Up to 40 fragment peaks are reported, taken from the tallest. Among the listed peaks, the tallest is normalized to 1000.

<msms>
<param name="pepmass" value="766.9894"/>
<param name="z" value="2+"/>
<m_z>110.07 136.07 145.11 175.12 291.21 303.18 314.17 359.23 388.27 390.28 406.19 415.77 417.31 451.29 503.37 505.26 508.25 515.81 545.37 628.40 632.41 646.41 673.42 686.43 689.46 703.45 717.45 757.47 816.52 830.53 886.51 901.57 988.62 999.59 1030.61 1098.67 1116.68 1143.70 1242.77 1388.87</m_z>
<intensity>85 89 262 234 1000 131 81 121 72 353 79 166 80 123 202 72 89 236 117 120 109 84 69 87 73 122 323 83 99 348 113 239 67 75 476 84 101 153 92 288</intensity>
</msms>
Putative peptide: [+144.1021]-K[+144.1021]QTALAELVK[+144.1021] (prob. 99%)
Mods: an iTRAQ 4-plex tag on the N-terminus, an iTRAQ 4-plex tag on K1 and an iTRAQ 4-plex tag on K10
Elemental formula: C61[13C]9H125N16[15N]3O18
Theoretical neutral mass: 1531.9663 Da
Precursor error: -1.3 ppm
Bonds covered: 9 of 9
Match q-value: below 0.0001
Protein: Albumin (Alb, P07724)
Measured neutral mass: 1531.964 Da
Ions assigned: 145.11 is cleaved tag, 291.21 is y1, 314.17 is LAE internal, 390.28 is y2, 415.77 is b5++, 417.31 is b1, 451.29 is b6++, 503.37 is y3, 515.81 is b7++, 545.37 is b2, 628.40 is b3-H2O, 632.41 is y4, 646.41 is b3, 689.46 is a4, 703.45 is y5, 717.45 is b4, 830.53 is b5, 901.57 is b6, 988.62 is y8, 1030.61 is b7, 1098.67 is y9-H2O, 1116.68 is y9, 1143.70 is b8, 1242.77 is b9

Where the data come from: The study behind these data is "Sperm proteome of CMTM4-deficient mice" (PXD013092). The sample under study is from Mus musculus. Recorded for this sample: material: sperm; itraq mix: Cmtm4 knockout and wild type. The peptides come from proteins digested with trypsin. MS/MS acquired on Q Exactive.